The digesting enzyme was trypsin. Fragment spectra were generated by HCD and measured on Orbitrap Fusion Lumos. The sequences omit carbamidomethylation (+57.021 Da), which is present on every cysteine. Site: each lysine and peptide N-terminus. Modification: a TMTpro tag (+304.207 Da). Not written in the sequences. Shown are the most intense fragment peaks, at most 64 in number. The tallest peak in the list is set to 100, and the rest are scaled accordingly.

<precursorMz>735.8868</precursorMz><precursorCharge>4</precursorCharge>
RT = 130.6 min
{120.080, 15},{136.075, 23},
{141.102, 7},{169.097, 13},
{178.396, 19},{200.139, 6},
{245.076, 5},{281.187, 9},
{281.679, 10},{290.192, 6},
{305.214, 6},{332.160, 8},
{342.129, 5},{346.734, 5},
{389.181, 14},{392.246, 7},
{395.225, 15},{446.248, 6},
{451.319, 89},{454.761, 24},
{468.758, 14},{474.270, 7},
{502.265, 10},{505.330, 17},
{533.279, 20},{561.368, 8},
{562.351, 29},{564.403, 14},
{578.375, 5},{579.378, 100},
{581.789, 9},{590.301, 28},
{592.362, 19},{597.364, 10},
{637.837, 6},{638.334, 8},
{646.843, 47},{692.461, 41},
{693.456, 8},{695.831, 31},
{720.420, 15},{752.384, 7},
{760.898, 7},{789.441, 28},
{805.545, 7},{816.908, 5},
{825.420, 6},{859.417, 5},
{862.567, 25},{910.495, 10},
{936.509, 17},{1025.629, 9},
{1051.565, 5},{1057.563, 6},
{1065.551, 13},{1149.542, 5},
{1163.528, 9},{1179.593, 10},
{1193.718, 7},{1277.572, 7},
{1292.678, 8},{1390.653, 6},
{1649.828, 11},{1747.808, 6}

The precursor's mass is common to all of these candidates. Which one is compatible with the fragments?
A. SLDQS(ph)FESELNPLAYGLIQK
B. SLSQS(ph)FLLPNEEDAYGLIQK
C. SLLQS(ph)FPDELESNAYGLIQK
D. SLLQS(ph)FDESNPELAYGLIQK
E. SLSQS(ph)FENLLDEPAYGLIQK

E (SLSQS(ph)FENLLDEPAYGLIQK).

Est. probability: 99%
Labelled peaks: 120.080 (immonium F) | 136.075 (immonium Y) | 141.102 (int PA-CO) | 169.097 (int PA) | 245.076 (int DE) | 281.679 (y2-NH3++) | 290.192 (y2++) | 305.214 (intact tag) | 332.160 (int PAY) | 342.129 (int DEP) | 346.734 (y3++) | 389.181 (int PAYG) | 392.246 (b1) | 451.319 (y1) | 502.265 (int PAYGL) | 505.330 (b2) | 561.368 (y2-H2O) | 562.351 (y2-NH3) | 579.378 (y2) | 592.362 (b3) | 597.364 (y8++) | 692.461 (y3) | 720.420 (b4) | 789.441 (b5-H3PO4) | 805.545 (y4) | 862.567 (y5) | 936.509 (b6-H3PO4) | 1025.629 (y6) | 1065.551 (b7-H3PO4) | 1163.528 (b7) | 1179.593 (b8-H3PO4) | 1193.718 (y8) | 1277.572 (b8) | 1292.678 (b9-H3PO4) | 1390.653 (b9) | 1649.828 (b12-H3PO4) | 1747.808 (b12)